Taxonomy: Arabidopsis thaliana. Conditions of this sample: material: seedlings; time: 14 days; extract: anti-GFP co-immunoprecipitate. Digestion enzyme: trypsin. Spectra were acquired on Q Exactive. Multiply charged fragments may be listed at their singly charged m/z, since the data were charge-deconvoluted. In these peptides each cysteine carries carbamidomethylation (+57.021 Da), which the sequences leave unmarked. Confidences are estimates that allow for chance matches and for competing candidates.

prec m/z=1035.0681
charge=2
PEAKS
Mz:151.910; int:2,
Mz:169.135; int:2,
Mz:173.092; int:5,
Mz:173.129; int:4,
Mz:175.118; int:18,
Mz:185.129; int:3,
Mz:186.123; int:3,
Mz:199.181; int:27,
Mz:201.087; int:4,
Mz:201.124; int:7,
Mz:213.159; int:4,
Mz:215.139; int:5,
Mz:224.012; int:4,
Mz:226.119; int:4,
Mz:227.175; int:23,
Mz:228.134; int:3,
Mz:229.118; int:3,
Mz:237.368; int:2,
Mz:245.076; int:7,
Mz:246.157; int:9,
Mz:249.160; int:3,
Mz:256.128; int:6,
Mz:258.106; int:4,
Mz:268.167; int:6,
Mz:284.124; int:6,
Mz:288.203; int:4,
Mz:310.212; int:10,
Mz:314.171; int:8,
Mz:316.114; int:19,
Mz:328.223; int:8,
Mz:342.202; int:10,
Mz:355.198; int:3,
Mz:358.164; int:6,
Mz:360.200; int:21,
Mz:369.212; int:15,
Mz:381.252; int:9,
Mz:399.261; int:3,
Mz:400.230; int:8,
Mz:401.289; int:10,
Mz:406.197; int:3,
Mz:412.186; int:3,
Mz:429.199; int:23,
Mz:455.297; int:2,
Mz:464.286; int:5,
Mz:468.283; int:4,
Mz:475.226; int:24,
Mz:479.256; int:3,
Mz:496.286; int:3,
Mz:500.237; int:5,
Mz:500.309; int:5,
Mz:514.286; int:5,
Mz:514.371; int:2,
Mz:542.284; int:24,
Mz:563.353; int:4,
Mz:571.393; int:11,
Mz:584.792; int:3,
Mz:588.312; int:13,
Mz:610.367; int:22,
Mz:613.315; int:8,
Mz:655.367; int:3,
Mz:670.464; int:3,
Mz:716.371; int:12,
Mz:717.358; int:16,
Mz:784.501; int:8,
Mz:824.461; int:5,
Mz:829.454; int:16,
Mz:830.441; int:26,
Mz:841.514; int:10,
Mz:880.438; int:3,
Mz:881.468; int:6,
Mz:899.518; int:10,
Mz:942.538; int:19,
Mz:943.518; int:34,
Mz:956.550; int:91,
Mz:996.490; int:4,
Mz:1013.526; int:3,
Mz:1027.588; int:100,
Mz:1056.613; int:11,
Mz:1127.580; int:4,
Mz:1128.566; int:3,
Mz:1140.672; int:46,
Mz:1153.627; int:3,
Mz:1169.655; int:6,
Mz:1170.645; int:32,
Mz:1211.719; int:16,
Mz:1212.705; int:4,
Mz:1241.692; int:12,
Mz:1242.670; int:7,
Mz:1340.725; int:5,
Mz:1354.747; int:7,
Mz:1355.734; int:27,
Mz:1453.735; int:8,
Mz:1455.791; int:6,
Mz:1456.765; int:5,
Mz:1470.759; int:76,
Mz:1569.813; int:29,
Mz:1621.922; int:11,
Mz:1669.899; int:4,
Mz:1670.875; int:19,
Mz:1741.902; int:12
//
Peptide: ILTATVDNANILLQ(deam)IDNAR (75%)
Precursor neutral mass: 2068.122 Da
Labelled peaks:
1470.759  y13
943.518  y8
1170.645  y10
1569.813  y14
199.181  a2
1355.734  y12
830.441  y7
475.226  y4
227.175  b2
360.200  y3
1670.875  y15
175.118  y1
717.358  y6
588.312  y5
1241.692  y11
1741.902  y16
1056.613  y9
310.212  b3-18
381.252  b4-18
246.157  y2
328.223  b3
1453.735  y13-17
201.124  int(TV)
358.164  int(Q(deam)ID)
881.468  b9-18
215.139  int(LT)
500.309  b5
173.092  int(TA)
173.129  int(TV-28)
996.490  b10-17
1153.627  y10-17
1013.526  b10
399.261  b4
229.118  int(ID)
228.134  int(NI)